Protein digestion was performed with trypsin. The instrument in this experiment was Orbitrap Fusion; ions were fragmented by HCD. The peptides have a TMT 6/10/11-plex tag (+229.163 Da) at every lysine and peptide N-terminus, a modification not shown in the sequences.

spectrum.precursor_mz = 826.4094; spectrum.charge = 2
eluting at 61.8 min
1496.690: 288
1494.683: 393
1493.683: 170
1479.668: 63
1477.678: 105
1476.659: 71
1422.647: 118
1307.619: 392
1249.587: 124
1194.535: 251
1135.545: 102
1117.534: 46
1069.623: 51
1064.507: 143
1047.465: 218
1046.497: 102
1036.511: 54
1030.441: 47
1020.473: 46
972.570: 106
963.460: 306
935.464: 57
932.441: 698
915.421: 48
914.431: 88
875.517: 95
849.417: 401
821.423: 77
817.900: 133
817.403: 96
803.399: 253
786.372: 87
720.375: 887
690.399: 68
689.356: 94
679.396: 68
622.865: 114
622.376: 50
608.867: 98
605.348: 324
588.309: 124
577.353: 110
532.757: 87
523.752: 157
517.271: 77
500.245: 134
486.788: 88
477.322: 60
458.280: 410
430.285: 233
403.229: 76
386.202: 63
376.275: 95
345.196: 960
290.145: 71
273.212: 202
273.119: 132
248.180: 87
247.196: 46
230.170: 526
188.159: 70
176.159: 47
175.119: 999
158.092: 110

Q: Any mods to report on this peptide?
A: Nope.

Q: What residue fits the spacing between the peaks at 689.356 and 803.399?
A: That is a gap of 114.043, so it matches asparagine (N) (residue mass 114.043).

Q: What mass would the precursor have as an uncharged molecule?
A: 1650.804 Da, which is the difference m/z − 1.00728 multiplied by 2.

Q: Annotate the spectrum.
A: 175.119 is y1 +R, 290.145 is y2 +D, 403.229 is y3 +L, 517.271 is y4 +N, 588.309 is y5 +A, 689.356 is y6 +T, 803.399 is y7 +N, 932.441 is y8 +E, 1047.465 is y9 +D, 1194.535 is y10 +F, 1307.619 is y11 +L, 345.196 is b1 +D, 458.280 is b2 +L, 605.348 is b3 +F, 720.375 is b4 +D, 849.417 is b5 +E, 963.460 is b6 +N, 1064.507 is b7 +T, 1135.545 is b8 +A, 1249.587 is b9 +N, 158.092 is y1-NH3, 273.119 is y2-NH3, 386.202 is y3-NH3, 500.245 is y4-NH3, 786.372 is y7-NH3, 914.431 is y8-H2O, 915.421 is y8-NH3, 1030.441 is y9-NH3, 1046.497 is b7-H2O, 1117.534 is b8-H2O, 430.285 is a2, 577.353 is a3, 821.423 is a5, 935.464 is a6, 1036.511 is a7, 817.403 is precursor-H2O^2+, 817.900 is precursor-NH3^2+, 230.170 is whole tag

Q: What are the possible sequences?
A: DLFDENTANLDR (confident)

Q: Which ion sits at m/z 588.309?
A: The peak at m/z 588.309 is the ion y5, which here means the last 5 residues (ANLDR), charge 1+.

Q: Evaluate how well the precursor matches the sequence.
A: The mass error is -0.6 ppm, as the calculated m/z is 826.4099.

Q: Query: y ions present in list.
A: y1, y2, y3, y4, y5, y6, y7, y8, y9, y10 and y11.

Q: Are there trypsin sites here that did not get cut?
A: There are none.